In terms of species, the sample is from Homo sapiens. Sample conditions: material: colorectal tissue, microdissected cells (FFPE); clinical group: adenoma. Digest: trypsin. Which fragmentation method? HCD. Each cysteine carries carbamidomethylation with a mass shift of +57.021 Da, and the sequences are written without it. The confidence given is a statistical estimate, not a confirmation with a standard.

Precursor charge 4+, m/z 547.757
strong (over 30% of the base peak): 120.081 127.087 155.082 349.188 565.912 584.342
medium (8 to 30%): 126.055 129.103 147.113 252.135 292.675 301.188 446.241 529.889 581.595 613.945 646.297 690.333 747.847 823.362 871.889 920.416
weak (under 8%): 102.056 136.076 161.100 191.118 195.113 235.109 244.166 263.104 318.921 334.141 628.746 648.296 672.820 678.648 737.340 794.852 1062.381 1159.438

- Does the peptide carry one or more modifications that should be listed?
  Nope.

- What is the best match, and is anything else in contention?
    GPPPPPGDENREMDDPSVGPK [99%]

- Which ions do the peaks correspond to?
  immonium E 102.056 | a2 127.087 | y1-H2O 129.103 | y1 147.113 | b2 155.082 | internal PP 195.113 | y2 244.166 | b3 252.135 | y6++ 292.675 | y3 301.188 | b4 349.188 | b5 446.241 | y16+++ 581.595 | y6 584.342 | y17+++ 613.945 | y18+++ 646.297 | y12++ 672.820 | y19+++ 678.648 | y13++ 737.340 | y14++ 794.852 | y15++ 823.362 | y16++ 871.889 | y17++ 920.416

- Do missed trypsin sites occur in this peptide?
  1 (after R11).

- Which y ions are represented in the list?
  y1, y2, y3, y6, y12, y13, y14, y15, y16, y17, y18 and y19.

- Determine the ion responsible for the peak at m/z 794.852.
  m/z 794.852 = y14++; the last 14 residues (DENREMDDPSVGPK), charge 2+.